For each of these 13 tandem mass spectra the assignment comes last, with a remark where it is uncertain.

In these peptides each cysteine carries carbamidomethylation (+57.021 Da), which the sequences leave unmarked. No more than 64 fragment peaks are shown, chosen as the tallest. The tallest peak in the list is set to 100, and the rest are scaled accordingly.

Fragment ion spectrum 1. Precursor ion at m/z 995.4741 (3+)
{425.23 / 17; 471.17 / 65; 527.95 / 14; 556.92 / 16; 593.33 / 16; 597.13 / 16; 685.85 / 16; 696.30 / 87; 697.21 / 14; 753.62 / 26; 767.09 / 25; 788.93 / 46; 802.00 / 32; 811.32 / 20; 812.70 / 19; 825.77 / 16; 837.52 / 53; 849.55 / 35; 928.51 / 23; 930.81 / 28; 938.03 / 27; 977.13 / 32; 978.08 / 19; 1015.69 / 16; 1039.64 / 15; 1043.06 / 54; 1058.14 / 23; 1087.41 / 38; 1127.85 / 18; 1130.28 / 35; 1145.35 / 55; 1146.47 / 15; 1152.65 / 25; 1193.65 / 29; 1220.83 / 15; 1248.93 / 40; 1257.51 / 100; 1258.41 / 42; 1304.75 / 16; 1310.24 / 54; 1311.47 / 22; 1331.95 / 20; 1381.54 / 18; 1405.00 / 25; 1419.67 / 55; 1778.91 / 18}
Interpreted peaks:
- 471.17: y4
- 696.30: y7 +PGA
- 811.32: y8 +D
- 1039.64: y10 +DL
- 1152.65: y11 +L
- 928.51: y18++
- 1058.14: b9
- 837.52: b15++
- 1087.41: b20++
- 1145.35: b21++ +D
- 1257.51: b24++ +PGA
- 1419.67: b27++ +PQV
- 788.93: b15-H3PO4++
- 697.21: y7 iso1
Best hit: S[+79.9663]PVFAS[+79.9663]PLVADPVSFSALDLDPGAPQVK
Posterior probability: 85%

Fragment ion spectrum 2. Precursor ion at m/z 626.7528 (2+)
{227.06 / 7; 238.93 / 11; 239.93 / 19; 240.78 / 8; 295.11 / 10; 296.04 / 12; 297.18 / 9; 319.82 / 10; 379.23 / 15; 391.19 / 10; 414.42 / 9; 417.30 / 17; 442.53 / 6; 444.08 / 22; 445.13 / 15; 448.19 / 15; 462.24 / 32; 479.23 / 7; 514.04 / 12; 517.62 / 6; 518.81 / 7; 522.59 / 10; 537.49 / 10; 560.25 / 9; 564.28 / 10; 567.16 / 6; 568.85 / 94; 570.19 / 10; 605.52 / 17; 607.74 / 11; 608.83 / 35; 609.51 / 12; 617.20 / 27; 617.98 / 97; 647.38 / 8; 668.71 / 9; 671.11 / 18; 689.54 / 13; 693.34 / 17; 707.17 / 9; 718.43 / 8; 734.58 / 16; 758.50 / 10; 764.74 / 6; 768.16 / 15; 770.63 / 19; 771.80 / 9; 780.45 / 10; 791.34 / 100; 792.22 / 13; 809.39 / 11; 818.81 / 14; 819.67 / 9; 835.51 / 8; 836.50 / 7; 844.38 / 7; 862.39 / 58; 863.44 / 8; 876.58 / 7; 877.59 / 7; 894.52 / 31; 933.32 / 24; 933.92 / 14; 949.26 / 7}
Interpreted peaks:
- 379.23: y3 +FGR
- 647.38: y5 +TS[+79.9663]
- 791.34: y7 +GS
- 862.39: y8 +A
- 933.32: y9 +A
- 391.19: b4
- 462.24: b5 +A
- 448.19: y4-H3PO4
- 693.34: y7-H3PO4
- 844.38: y8-H2O
- 835.51: y9-H3PO4
- 617.98: prec-H2O++
- 792.22: y7 iso1
- 863.44: y8 iso1
Best hit: DGFAAGSTS[+79.9663]FGR
Posterior probability: 85%
Competing matches: DGFAAGS[+79.9663]TSFGR (10%)

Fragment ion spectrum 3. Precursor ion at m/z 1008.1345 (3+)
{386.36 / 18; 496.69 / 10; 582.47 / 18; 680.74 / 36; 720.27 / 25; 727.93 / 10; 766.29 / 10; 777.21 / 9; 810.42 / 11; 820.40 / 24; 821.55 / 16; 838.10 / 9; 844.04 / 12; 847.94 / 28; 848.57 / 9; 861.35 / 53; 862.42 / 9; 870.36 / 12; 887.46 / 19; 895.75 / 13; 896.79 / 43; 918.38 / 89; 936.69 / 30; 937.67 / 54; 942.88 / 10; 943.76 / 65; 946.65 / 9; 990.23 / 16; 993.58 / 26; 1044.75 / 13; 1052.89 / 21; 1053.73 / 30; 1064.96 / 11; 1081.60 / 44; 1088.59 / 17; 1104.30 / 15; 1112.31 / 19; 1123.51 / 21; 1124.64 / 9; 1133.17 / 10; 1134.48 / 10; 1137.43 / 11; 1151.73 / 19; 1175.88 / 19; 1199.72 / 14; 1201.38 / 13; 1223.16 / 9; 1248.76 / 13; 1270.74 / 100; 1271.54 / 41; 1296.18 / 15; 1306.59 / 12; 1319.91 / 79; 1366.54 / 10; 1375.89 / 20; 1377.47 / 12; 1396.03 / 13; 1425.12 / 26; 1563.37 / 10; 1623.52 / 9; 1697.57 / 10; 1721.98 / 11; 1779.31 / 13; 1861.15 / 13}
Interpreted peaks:
- 861.35: y7
- 918.38: y8 +G
- 1088.59: y10 +AV
- 766.29: y16++
- 936.69: y19++ +PED
- 1064.96: y22++ +VSA
- 1319.91: y27++
- 993.58: b10
- 1151.73: b12 +SA
- 1248.76: b13 +P
- 1081.60: b24++
- 1425.12: b30++
- 820.40: y8-H3PO4
- 887.46: y19-H3PO4++
- 1375.89: b30-H3PO4++
- 821.55: y8-H3PO4 iso1
- 862.42: y7 iso1
Best hit: LSLAPPPAFVSAPEDAGAAGDAVGT[+79.9663]PVS[+79.9663]AAR
Posterior probability: 99%

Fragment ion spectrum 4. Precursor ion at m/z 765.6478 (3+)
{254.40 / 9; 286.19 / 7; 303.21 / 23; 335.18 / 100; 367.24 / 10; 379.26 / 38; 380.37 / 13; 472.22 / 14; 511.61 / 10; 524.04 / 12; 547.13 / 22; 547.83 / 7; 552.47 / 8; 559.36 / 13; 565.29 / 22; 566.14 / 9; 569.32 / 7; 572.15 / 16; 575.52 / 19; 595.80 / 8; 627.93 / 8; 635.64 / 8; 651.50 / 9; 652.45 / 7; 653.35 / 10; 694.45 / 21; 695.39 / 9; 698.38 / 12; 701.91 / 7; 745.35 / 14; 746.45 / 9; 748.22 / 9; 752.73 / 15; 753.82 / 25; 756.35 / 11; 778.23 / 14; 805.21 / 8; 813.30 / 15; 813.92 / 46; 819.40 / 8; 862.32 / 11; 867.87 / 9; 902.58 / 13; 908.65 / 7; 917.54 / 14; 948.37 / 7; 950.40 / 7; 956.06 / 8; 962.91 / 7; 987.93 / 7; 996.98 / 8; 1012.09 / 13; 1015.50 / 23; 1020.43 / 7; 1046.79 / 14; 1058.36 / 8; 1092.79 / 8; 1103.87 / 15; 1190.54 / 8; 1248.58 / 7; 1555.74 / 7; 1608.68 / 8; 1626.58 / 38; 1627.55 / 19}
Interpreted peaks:
- 303.21: y2 +QR
- 572.15: y5 +PGD
- 335.18: y6++ +P
- 569.32: b5
- 698.38: b6 +E
- 1555.74: b13
- 778.23: b13++
- 1626.58: b14 +A
- 813.92: b14++
- 996.98: b18++
- 286.19: y2-NH3
- 552.47: b5-NH3
- 813.30: b15-H3PO4++
- 948.37: b18-H3PO4++
- 987.93: b18-H2O++
- 1012.09: b19-H3PO4++
- 862.32: b15++ or b16-H3PO4++
- 1627.55: b14 iso1
Best hit: LQVVEES[+79.9663]DSEEDDAPPGDQR
Posterior probability: 65%
Competing matches: LQVVEESDS[+79.9663]EEDDAPPGDQR (25%)

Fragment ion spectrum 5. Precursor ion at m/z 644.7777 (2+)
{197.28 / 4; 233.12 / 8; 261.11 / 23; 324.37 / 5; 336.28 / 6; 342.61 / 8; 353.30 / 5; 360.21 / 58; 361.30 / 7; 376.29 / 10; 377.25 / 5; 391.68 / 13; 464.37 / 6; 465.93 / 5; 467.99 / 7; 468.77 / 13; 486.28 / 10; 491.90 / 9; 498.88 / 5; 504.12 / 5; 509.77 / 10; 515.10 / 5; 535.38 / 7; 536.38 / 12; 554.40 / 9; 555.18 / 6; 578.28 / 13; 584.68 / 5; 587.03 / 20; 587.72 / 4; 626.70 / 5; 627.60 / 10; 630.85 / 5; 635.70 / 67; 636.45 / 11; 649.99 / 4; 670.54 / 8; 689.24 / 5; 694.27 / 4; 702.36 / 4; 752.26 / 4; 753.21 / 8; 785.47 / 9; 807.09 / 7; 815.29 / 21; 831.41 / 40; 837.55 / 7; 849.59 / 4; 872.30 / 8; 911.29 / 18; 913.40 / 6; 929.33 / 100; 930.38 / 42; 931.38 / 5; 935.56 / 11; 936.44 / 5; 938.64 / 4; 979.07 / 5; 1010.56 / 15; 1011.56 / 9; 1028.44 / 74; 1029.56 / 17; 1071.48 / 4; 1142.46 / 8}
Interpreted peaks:
- 376.29: y3 +DNK
- 785.47: y6 +DT[+79.9663]I
- 872.30: y7 +S
- 929.33: y8 +G
- 1028.44: y9 +V
- 360.21: b3 +M[+15.9949]LV
- 504.12: b5 +GS
- 913.40: b8 +DT[+79.9663]I
- 1142.46: b10 +DN
- 831.41: y8-H3PO4
- 911.29: y8-H2O
- 486.28: b5-H2O
- 702.36: b7-H3PO4
- 815.29: b8-H3PO4
- 233.12: a2
- 261.11: b2 or y2
- 635.70: prec-H2O++
- 361.30: b3 iso1
- 1029.56: y9 iso1
Best hit: M[+15.9949]LVGSDT[+79.9663]IDNK
Posterior probability: 95%

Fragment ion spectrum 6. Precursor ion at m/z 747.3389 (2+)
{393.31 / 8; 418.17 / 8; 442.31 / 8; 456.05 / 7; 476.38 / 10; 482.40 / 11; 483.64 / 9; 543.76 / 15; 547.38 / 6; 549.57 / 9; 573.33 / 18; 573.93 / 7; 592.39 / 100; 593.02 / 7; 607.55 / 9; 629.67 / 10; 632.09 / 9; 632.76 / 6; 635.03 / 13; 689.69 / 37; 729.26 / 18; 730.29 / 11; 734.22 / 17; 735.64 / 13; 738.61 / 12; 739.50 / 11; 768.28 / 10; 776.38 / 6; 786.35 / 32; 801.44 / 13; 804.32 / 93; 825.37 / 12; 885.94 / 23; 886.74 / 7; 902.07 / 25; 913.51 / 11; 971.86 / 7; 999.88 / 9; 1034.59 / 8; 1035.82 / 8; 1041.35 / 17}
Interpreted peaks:
- 592.39: y5
- 913.51: y8 +SSF
- 418.17: b3 +SYS[+79.9663]
- 573.33: y10-H3PO4++
- 804.32: b7-H3PO4
- 632.76: b11-H3PO4++
- 738.61: prec-H2O++
Best hit: SYS[+79.9663]YSSFPLHIL
Posterior probability: 80%
Competing matches: S[+79.9663]YSYSSFPLHIL (15%)

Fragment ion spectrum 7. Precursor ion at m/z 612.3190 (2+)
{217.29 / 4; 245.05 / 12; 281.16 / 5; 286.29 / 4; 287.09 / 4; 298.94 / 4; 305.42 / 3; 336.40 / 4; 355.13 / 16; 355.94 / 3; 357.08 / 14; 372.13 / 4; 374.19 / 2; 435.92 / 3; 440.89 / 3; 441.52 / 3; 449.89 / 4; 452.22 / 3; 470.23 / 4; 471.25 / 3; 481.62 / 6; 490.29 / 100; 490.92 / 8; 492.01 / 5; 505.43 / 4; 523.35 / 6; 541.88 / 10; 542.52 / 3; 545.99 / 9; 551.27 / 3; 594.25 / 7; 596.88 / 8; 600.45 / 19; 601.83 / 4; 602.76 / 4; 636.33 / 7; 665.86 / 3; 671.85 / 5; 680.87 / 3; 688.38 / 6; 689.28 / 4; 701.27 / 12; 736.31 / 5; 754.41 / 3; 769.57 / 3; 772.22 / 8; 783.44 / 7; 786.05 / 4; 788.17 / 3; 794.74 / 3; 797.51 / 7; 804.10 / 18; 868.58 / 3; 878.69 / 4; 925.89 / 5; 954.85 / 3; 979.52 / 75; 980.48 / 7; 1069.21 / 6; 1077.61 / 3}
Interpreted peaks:
- 452.22: y4
- 523.35: y5 +A
- 636.33: y6 +L
- 783.44: y7 +F
- 979.52: y9 +PV
- 490.29: y9++
- 245.05: b2 +DE
- 701.27: b6
- 772.22: b7 +A
- 1077.61: b10 +FAS
- 545.99: y10-H2O++
- 754.41: b7-H2O
- 980.48: y9 iso1
Best hit: DEPVFLAFASK
Posterior probability: 99%

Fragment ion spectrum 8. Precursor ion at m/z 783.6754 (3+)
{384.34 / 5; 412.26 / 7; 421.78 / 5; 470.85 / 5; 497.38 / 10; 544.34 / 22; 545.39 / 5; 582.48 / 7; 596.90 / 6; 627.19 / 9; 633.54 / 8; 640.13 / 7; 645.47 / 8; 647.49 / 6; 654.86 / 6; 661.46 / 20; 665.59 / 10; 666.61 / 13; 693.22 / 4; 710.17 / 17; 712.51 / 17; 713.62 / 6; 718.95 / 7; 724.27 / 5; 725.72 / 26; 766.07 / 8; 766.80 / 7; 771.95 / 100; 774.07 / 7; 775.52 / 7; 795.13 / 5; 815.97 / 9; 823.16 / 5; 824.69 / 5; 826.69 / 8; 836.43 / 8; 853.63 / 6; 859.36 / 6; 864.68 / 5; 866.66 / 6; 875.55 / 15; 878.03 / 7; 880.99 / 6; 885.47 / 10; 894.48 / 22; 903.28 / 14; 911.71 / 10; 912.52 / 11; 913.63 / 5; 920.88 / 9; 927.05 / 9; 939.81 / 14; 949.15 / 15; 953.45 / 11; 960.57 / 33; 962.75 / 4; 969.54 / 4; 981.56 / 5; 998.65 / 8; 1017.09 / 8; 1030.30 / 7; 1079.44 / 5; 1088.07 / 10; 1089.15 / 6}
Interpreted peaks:
- 544.34: y6
- 969.54: y21++
- 412.26: b5
- 582.48: b7 +GL
- 912.52: b11
- 875.55: y19-H2O++
- 665.59: b8-H2O
- 981.56: b12-H3PO4
- 894.48: b11-H2O or b20-H2O++
- 903.28: b21-H3PO4++ or b20++
- 1088.07: b25++ or y24-H2O++
- 545.39: y6 iso1
- 913.63: b11 iso1
Best hit: GVAALGLTSAAS[+79.9663]GGSEGGTT[+79.9663]PGGGTR
Posterior probability: 25%
Competing matches: GVAALGLTSAASGGS[+79.9663]EGGTT[+79.9663]PGGGTR (25%); GVAALGLTSAAS[+79.9663]GGSEGGT[+79.9663]TPGGGTR (10%); GVAALGLTSAASGGS[+79.9663]EGGT[+79.9663]TPGGGTR (5%)

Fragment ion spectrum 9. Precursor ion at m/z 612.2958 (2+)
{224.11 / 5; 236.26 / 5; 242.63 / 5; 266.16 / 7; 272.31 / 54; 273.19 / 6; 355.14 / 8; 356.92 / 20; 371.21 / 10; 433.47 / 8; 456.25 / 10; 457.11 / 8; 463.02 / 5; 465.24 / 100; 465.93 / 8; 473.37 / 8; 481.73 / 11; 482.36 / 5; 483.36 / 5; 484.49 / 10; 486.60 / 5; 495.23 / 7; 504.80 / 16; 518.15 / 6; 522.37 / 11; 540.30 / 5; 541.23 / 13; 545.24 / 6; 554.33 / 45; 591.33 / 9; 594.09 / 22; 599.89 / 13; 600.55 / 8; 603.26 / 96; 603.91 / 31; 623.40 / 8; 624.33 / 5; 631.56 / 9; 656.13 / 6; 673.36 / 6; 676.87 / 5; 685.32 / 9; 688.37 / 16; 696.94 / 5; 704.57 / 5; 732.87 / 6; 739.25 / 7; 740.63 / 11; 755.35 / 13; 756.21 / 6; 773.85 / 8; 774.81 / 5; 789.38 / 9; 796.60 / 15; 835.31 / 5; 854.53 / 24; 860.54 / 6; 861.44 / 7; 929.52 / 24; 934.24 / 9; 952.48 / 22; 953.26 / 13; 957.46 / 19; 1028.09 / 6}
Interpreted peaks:
- 272.31: y2 +PR
- 371.21: y3 +V
- 484.49: y4 +L
- 631.56: y5 +M[+15.9949]
- 688.37: y6 +G
- 789.38: y7 +T
- 860.54: y8 +A
- 952.48: b9
- 929.52: y9-H3PO4
- 465.24: y9-H3PO4++
- 266.16: b3-H3PO4
- 518.15: b5-H2O
- 495.23: b6-H3PO4
- 755.35: b8-H3PO4
- 835.31: b8-H2O
- 854.53: b9-H3PO4
- 603.26: prec-H2O++
- 756.21: b8-H3PO4 iso1
Best hit: VPS[+79.9663]ATGM[+15.9949]LVPR
Posterior probability: 95%

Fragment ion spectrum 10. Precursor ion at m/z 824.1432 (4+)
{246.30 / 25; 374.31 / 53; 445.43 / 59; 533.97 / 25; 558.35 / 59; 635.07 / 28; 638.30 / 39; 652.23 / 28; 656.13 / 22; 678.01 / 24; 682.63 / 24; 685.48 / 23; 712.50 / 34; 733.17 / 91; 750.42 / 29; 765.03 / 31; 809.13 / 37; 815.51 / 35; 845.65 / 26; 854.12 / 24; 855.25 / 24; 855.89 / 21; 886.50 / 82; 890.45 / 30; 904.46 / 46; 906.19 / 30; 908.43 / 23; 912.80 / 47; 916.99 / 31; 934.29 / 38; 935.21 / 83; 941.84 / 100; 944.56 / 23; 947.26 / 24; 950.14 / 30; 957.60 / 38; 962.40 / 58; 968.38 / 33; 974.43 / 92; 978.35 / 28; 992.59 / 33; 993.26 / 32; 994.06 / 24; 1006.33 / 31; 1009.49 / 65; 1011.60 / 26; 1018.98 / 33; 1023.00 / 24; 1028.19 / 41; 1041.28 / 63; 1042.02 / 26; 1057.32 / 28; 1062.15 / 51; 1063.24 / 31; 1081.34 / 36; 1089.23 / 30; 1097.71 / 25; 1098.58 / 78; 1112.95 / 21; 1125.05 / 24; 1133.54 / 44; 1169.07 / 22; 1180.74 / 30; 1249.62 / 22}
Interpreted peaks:
- 246.30: y2 +AR
- 374.31: y3 +Q
- 445.43: y4 +A
- 558.35: y5 +L
- 886.50: y8 +QAE
- 957.60: y9 +A
- 678.01: y14++
- 906.19: y20++
- 904.46: b11
- 1006.33: b25++
- 1133.54: b28++ +ALA
- 1169.07: b29++ +A
- 1011.60: y10-NH3
- 750.42: b20-H3PO4++
- 890.45: b22-H2O++
- 1089.23: b27-H2O++
- 1098.58: b13 or y25++
Best hit: GGAAS[+79.9663]PGGTPAPPAAADGGGEAAAAALAAAQAELAQAR
Posterior probability: 70%
Competing matches: GGAASPGGT[+79.9663]PAPPAAADGGGEAAAAALAAAQAELAQAR (20%)

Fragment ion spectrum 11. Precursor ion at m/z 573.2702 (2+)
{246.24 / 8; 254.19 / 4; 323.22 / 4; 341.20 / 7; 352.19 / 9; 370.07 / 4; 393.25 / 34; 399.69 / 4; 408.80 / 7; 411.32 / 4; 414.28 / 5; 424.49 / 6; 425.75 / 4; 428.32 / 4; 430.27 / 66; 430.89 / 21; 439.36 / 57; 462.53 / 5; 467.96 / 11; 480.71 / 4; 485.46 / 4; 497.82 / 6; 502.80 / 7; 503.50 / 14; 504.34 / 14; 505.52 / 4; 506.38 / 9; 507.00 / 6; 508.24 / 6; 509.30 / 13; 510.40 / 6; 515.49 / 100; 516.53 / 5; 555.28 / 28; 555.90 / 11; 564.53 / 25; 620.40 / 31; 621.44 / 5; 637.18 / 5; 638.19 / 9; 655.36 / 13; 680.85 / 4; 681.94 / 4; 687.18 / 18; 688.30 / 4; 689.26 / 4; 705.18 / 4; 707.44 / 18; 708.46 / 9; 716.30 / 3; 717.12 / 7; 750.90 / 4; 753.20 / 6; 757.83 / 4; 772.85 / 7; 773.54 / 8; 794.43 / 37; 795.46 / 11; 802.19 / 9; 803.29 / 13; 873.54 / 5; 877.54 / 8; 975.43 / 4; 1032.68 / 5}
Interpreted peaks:
- 246.24: y2 +AR
- 393.25: y3 +F
- 620.40: y5 +VQ
- 707.44: y6 +S
- 794.43: y7 +S
- 975.43: y8 +T[+79.9663]
- 352.19: b3 +LGT[+79.9663]
- 877.54: y8-H3PO4
- 467.96: y9-H3PO4++
- 254.19: b3-H3PO4
- 341.20: b4-H3PO4
- 428.32: b5-H3PO4
- 655.36: b7-H3PO4
- 873.54: b9-H3PO4
- 439.36: y8-H3PO4++ or b4
- 564.53: prec-H2O++
- 621.44: y5 iso1
- 708.46: y6 iso1
- 795.46: y7 iso1
Best hit: LGT[+79.9663]SSVQFAR
Posterior probability: 95%

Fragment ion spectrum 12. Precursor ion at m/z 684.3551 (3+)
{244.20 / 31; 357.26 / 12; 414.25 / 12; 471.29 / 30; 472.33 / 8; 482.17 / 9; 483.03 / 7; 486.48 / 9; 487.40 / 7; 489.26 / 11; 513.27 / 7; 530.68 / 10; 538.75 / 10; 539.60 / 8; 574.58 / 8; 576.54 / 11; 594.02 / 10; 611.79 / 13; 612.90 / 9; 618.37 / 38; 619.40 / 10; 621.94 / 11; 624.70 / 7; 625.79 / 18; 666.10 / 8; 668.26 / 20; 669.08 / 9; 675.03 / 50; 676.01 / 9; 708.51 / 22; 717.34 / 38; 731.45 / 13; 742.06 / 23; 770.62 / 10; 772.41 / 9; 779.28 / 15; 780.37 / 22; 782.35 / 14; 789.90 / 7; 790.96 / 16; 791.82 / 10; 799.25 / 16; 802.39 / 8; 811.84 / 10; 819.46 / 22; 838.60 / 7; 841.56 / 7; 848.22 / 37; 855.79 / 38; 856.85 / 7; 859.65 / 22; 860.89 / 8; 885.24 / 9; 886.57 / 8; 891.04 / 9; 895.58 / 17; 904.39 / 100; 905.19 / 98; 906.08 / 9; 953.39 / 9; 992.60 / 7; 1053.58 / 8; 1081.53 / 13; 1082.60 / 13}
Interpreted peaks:
- 244.20: y2 +PK
- 357.26: y3 +L
- 414.25: y4 +G
- 471.29: y5 +G
- 618.37: y6 +F
- 731.45: y7 +L
- 859.65: y9 +GA
- 625.79: b12++
- 717.34: b14++ +AL
- 790.96: b15++ +F
- 819.46: b16++ +G
- 848.22: b17++ +G
- 904.39: b18++ +L
- 841.56: y9-H2O
- 891.04: y18-H3PO4++
- 576.54: b12-H3PO4++
- 611.79: b13-H3PO4++
- 708.51: b14-H2O++
- 742.06: b15-H3PO4++
- 770.62: b16-H3PO4++
- 855.79: b18-H3PO4++
- 802.39: y8 or y16-H2O++
- 472.33: y5 iso1
- 619.40: y6 iso1
Best hit: ATEQPKGTVS[+79.9663]LGALFGGLPK
Posterior probability: 55%
Competing matches: ATEQPKGT[+79.9663]VSLGALFGGLPK (25%); AT[+79.9663]EQPKGTVSLGALFGGLPK (20%)

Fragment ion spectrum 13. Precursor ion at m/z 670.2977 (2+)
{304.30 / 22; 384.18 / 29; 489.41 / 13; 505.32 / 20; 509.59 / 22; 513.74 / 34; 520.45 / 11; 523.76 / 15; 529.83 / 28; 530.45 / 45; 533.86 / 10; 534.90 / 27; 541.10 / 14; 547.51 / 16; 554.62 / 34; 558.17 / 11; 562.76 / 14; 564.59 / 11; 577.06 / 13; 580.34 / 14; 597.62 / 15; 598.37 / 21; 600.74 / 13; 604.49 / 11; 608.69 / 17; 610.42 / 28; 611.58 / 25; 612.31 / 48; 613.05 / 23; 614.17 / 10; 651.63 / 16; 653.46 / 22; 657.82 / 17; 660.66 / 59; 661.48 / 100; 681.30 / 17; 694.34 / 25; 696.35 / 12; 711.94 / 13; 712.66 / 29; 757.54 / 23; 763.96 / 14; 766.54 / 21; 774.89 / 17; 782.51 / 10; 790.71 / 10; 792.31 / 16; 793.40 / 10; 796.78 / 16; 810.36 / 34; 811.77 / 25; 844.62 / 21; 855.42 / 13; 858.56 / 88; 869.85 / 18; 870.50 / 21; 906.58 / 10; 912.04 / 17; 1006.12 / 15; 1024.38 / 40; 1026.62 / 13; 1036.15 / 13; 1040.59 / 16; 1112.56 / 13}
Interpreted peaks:
- 304.30: y2 +ER
- 530.45: y4 +PE
- 757.54: y6 +LN
- 858.56: y7 +T
- 696.35: b6
- 810.36: b7 +N
- 1026.62: y9-H3PO4
- 513.74: y9-H3PO4++
- 384.18: b4-H3PO4
- 598.37: b6-H3PO4
- 661.48: prec-H2O++
Best hit: NTS[+79.9663]VTLNPEER
Posterior probability: 90%

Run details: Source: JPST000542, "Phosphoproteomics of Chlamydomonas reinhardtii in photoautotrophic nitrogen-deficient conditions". Phosphopeptide-enriched digests of Chlamydomonas cells analysed by LC-MS/MS on an LTQ Orbitrap. The peptides come from proteins digested with trypsin. The instrument used was LTQ Orbitrap. Fragments were measured at unit resolution, so match them within 0.5 m/z.